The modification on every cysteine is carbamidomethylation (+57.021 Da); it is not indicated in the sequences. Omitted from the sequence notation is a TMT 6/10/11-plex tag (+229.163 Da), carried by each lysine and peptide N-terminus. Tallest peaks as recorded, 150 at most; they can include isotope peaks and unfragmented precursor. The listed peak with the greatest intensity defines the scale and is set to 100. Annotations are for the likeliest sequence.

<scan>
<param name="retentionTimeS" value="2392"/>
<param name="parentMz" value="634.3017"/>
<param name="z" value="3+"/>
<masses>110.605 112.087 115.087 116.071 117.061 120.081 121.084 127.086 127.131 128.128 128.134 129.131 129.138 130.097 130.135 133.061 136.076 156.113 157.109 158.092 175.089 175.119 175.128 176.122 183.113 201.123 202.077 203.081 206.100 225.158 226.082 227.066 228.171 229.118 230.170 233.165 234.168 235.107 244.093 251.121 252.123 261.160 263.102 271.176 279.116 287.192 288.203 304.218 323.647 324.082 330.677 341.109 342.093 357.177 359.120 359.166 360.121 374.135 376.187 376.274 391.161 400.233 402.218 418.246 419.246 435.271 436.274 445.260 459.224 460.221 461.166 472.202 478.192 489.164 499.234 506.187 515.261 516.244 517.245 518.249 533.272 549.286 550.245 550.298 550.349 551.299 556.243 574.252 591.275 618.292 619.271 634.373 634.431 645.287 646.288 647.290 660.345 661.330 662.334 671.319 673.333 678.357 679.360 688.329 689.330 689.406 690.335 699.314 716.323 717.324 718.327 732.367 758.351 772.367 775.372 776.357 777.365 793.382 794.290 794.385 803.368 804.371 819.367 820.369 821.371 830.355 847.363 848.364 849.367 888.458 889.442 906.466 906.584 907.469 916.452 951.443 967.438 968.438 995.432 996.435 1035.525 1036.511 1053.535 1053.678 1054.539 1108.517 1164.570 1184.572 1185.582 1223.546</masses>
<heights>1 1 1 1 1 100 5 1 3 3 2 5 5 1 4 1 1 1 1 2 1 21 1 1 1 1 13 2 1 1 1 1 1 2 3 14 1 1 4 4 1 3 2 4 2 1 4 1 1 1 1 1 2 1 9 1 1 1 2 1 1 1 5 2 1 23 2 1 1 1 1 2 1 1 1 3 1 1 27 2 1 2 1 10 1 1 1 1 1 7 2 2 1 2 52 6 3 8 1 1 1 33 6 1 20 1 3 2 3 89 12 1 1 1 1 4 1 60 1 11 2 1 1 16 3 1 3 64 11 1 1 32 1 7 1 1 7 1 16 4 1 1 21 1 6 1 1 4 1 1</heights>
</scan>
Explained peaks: 175.119 = y1 +R, 288.203 = y2 +L, 435.271 = y3 +F, 550.298 = y4 +D, 678.357 = y5 +Q, 793.382 = y6 +D, 906.466 = y7 +I, 1053.535 = y8 +F, 1184.572 = y9 +M, 287.192 = b1 +G, 402.218 = b2 +D, 517.245 = b3 +D, 646.288 = b4 +E, 717.324 = b5 +A, 848.364 = b6 +M, 995.432 = b7 +F, 1108.517 = b8 +I, 1223.546 = b9 +D, 157.109 = y1-H2O, 158.092 = y1-NH3, 271.176 = y2-NH3, 418.246 = y3-NH3, 533.272 = y4-NH3, 660.345 = y5-H2O, 661.330 = y5-NH3, 330.677 = y5-H2O 2+, 775.372 = y6-H2O, 776.357 = y6-NH3, 888.458 = y7-H2O, 889.442 = y7-NH3, 1035.525 = y8-H2O, 1036.511 = y8-NH3, 499.234 = b3-H2O, 699.314 = b5-H2O, 830.355 = b6-H2O, 618.292 = a4, 689.330 = a5, 820.369 = a6, 967.438 = a7, 201.123 = internal ID-CO, 229.118 = internal ID, 233.165 = internal FI-CO, 235.107 = internal DF-CO, 244.093 = internal DQ, 251.121 = internal MF-CO, 261.160 = internal FI, 263.102 = internal DF, 279.116 = internal MF, 357.177 = internal IDQ, 359.120 = internal DQD, 376.187 = internal FID, 391.161 = internal QDF, 472.202 = internal IDQD, 506.187 = internal DQDF, 112.087 = R-NH3 immonium, 120.081 = F immonium, 230.170 = intact tag, 127.131 = tag reporter, 128.128 = tag reporter, 128.134 = tag reporter, 129.131 = tag reporter, 129.138 = tag reporter, 130.135 = tag reporter, 121.084 = F immonium isotope, 176.122 = y1 isotope, 234.168 = internal FI-CO isotope, 252.123 = internal MF-CO isotope, 360.121 = internal DQD isotope, 419.246 = y3-NH3 isotope, 436.274 = y3 isotope, 518.249 = b3 isotope, 551.299 = y4 isotope, 647.290 = b4 isotope, 662.334 = y5-NH3 isotope, 679.360 = y5 isotope, 690.335 = a5 isotope, 718.327 = b5 isotope, 777.365 = y6-NH3 isotope, 794.385 = y6 isotope, 821.371 = a6 isotope, 849.367 = b6 isotope, 907.469 = y7 isotope, 968.438 = a7 isotope, 996.435 = b7 isotope, 1054.539 = y8 isotope, 1185.582 = y9 isotope
Leading candidate: GDDEAMFIDQDFLR (almost certain, 99%)
Formula: C80[13C]4H126N19[15N]O28S
Share of listed intensity explained: 91%
Backbone bonds with an ion: 13 of 13
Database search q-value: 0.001
Measured neutral mass: 1899.883 Da
Order taken from the database: none

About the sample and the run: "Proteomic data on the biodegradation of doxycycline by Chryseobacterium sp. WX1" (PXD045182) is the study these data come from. The material is from Chryseobacterium sp. P567. The sample: strain: WX1; material: cells; time: 24 h; medium: doxycycline degradation medium. The protein sample was treated with trypsin for digestion. Note that the data were acquired on Orbitrap Exploris 480 with HCD fragmentation.